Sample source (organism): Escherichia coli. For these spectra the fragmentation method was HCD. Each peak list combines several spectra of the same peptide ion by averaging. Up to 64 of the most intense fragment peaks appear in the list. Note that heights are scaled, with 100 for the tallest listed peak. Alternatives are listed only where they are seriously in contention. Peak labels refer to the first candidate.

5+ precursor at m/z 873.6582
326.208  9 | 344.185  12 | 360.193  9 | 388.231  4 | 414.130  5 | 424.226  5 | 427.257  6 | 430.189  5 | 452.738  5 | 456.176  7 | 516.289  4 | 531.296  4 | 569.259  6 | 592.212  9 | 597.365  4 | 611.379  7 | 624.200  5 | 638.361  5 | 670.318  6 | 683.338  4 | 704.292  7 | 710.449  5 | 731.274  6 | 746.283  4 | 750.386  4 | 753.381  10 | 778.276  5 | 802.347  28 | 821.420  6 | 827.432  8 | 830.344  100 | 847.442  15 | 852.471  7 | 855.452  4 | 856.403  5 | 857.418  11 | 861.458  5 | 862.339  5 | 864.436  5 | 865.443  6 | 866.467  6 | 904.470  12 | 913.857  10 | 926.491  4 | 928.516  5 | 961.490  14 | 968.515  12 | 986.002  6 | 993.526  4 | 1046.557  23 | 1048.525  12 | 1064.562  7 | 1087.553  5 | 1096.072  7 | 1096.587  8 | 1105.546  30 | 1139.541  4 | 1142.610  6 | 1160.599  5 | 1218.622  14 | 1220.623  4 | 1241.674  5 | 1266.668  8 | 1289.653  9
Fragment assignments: 1105.546 y12, 847.442 y8, 1218.622 y13, 961.490 y10, 904.470 y9, 1048.525 y11, 1289.653 y14, 1266.668 b13-H2O, 611.379 b6, 456.176 int(PEND), 986.002 y20++, 427.257 b4, 569.259 int(PENDL), 424.226 y8++, 710.449 b7, 452.738 y9++, 864.436 y18-NH3++, 388.231 y4, 516.289 y5, 750.386 y7
Sequence: LEALLAVADETASLIITGNGDVVQPENDLIAIGSGGPYAQAAAR
Confidence: high, 90%
PTMs: none | Elemental formula: C190H311N51O66 | Theoretical neutral mass: 4363.2547 Da | Bond coverage: 14 of 43 | From protein: ATP-dependent protease subunit HslV (hslV, P0A7B8) | Residues: 92-135 | Order not fixed by the main ion series: L1-L4, L5-A6, A8-Q24, P25-I30, Y38-A39, A41-R44